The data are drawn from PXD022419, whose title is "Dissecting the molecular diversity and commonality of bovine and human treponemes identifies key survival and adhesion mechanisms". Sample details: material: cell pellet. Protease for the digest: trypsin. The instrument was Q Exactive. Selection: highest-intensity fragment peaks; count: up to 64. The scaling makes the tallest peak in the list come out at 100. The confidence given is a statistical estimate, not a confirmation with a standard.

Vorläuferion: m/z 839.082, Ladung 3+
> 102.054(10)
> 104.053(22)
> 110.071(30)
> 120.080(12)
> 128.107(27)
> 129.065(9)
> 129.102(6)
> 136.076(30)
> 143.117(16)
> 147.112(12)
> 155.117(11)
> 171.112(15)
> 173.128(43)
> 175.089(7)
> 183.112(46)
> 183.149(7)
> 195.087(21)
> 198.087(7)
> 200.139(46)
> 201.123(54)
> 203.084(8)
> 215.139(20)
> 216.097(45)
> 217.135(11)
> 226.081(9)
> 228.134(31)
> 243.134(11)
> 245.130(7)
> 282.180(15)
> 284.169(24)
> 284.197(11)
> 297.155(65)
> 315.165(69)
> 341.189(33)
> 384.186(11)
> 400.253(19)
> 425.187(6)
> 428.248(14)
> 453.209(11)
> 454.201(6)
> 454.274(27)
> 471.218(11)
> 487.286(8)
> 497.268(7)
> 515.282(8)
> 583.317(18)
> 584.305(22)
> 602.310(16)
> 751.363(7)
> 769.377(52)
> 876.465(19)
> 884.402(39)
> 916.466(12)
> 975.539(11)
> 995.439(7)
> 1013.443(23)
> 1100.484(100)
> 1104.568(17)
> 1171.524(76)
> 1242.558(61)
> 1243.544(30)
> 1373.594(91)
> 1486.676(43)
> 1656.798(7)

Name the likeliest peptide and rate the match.
VTNLSSSGLGILMAASEDGEELGHK - 99%

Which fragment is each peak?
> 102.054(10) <immonium E>
> 104.053(22) <immonium M>
> 110.071(30) <immonium H>
> 120.080(12) <?>
> 128.107(27) <?>
> 129.065(9) <?>
> 129.102(6) <y1-H2O+>
> 136.076(30) <?>
> 143.117(16) <GL-CO internal>
> 147.112(12) <y1+>
> 155.117(11) <?>
> 171.112(15) <GL internal>
> 173.128(43) <a2+>
> 175.089(7) <MA-CO internal>
> 183.112(46) <b2-H2O+>
> 183.149(7) <?>
> 195.087(21) <GH internal>
> 198.087(7) <TN-H2O internal>
> 200.139(46) <NL-CO internal>
> 201.123(54) <b2+>
> 203.084(8) <MA internal>
> 215.139(20) <EL-CO internal>
> 216.097(45) <TN internal>
> 217.135(11) <LM-CO internal>
> 226.081(9) <?>
> 228.134(31) <NL internal>
> 243.134(11) <EL internal>
> 245.130(7) <LM internal>
> 282.180(15) <?>
> 284.169(24) <y2+>
> 284.197(11) <LGI internal>
> 297.155(65) <b3-H2O+>
> 315.165(69) <b3+>
> 341.189(33) <y3+>
> 384.186(11) <?>
> 400.253(19) <a4+>
> 425.187(6) <?>
> 428.248(14) <b4+>
> 453.209(11) <?>
> 454.201(6) <?>
> 454.274(27) <y4+>
> 471.218(11) <?>
> 487.286(8) <a5+>
> 497.268(7) <b5-H2O+>
> 515.282(8) <b5+>
> 583.317(18) <y5+>
> 584.305(22) <b6-H2O+>
> 602.310(16) <b6+>
> 751.363(7) <y7-H2O+>
> 769.377(52) <y7+>
> 876.465(19) <?>
> 884.402(39) <y8+>
> 916.466(12) <b10+>
> 975.539(11) <?>
> 995.439(7) <y9-H2O+>
> 1013.443(23) <y9+>
> 1100.484(100) <y10+>
> 1104.568(17) <?>
> 1171.524(76) <y11+>
> 1242.558(61) <y12+>
> 1243.544(30) <?>
> 1373.594(91) <y13+>
> 1486.676(43) <y14+>
> 1656.798(7) <y16+>

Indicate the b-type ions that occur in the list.
b2, b3, b4, b5, b6 and b10.

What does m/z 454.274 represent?
m/z 454.274 is y4+: the last 4 residues (LGHK), charge 1+.

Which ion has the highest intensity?
Ion y10+ is the peak at m/z 1100.484: the last 10 residues (SEDGEELGHK), charge 1+.

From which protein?
Anti-sigma factor antagonist (HMPREF9195_01704, A0AA87NPH5, Treponema medium), residues 51 to 75.